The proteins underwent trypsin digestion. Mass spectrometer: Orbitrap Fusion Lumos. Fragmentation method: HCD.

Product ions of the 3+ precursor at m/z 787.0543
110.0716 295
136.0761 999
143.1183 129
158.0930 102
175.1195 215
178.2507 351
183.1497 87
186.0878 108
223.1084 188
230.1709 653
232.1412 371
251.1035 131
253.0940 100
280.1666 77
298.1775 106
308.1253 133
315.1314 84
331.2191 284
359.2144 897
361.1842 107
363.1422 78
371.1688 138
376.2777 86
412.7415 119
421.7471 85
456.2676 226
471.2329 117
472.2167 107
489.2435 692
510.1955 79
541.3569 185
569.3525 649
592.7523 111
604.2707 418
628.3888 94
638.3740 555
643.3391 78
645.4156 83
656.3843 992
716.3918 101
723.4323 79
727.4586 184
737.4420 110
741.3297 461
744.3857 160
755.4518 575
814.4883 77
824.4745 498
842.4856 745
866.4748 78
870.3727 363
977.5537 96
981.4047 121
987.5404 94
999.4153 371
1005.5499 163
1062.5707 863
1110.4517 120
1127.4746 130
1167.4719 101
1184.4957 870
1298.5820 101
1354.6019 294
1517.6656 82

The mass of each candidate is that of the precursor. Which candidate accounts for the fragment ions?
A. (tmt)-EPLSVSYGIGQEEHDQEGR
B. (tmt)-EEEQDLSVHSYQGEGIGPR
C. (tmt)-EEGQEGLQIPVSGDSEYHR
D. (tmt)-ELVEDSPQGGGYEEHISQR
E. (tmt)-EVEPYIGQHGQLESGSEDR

The answer is (tmt)-EPLSVSYGIGQEEHDQEGR, option A. The matched b and y ions number 22 for A, 2 for B, 2 for C, 2 for D and 2 for E.

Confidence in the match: 0.99
Annotated peaks: immonium H 110.0716 | immonium Y 136.0761 | y1-NH3 158.0930 | y1 175.1195 | internal GQ 186.0878 | internal SY-CO 223.1084 | intact tag 230.1709 | y2 232.1412 | internal SY 251.1035 | internal HD 253.0940 | internal PLS-H2O 280.1666 | internal PLS 298.1775 | internal SYG 308.1253 | internal GQE 315.1314 | a1 331.2191 | b1 359.2144 | y3 361.1842 | y6(2+) 371.1688 | b2 456.2676 | y4-H2O 471.2329 | y4-NH3 472.2167 | y4 489.2435 | internal EHDQ 510.1955 | a3 541.3569 | b3 569.3525 | y10(2+) 592.7523 | y5 604.2707 | a4 628.3888 | b4-H2O 638.3740 | b4 656.3843 | a5 727.4586 | b5-H2O 737.4420 | y6 741.3297 | b5 755.4518 | a6 814.4883 | b6-H2O 824.4745 | b6 842.4856 | y7 870.3727 | a7 977.5537 | y8-H2O 981.4047 | b7-H2O 987.5404 | y8 999.4153 | b7 1005.5499 | b8 1062.5707 | y9-NH3 1110.4517 | y9 1127.4746 | y10-NH3 1167.4719 | y10 1184.4957 | y12 1354.6019 | y13 1517.6656